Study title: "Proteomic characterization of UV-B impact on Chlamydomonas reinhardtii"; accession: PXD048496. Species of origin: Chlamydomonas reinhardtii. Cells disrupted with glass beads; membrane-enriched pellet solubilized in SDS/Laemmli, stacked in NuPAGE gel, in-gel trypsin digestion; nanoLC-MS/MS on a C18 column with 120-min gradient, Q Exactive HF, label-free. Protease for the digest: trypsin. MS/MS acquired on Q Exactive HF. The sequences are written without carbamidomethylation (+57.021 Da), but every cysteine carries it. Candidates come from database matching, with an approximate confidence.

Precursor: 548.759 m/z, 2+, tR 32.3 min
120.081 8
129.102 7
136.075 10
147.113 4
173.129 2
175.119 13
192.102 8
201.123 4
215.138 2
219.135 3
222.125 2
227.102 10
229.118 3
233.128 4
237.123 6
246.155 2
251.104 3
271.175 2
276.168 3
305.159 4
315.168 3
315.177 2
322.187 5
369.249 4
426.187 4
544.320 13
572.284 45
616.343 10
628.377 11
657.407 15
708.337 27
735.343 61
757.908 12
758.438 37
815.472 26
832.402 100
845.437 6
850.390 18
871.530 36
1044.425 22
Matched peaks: imm(F) 120.081, imm(Y) 136.075, y1+ 175.119, a2+ 237.123, internal YS 251.104, y2-NH3+ 305.159, y2+ 322.187, y4+ 572.284, y5+ 735.343, y6+ 832.402
First choice: YTPYSYFR [99%]
PTMs: none
Calculated mass: 1095.5025 Da
Source protein: 5'-nucleotidase (CHLRE_13g573150v5, A0A2K3CZW1)